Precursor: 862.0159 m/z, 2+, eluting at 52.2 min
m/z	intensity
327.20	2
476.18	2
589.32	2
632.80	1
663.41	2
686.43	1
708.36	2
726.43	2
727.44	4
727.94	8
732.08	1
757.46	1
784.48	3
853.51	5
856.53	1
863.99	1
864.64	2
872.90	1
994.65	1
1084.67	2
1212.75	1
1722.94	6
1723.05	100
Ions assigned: [(686.43, "y6+"), (757.46, "y7+ +A"), (856.53, "y8+ +V"), (727.44, "y15++"), (327.20, "b3+ +[Carbamidomethyl]-VIG"), (853.51, "parent-NH3++")]
Peptide: [Carbamidomethyl]-VIGANKGGLVALVEGLR, probability 0.35
Precursor neutral mass: 1722.017 Da

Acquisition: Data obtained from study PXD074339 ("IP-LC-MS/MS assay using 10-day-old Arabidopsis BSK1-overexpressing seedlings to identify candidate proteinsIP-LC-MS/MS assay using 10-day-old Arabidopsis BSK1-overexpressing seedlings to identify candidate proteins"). organism=Arabidopsis thaliana. The sample: material: seedlings; time: 10 days; extract: anti-GFP immunoprecipitation. The protein sample was treated with trypsin for digestion. Tandem mass spectra were obtained on timsTOF Pro by means of CID fragmentation.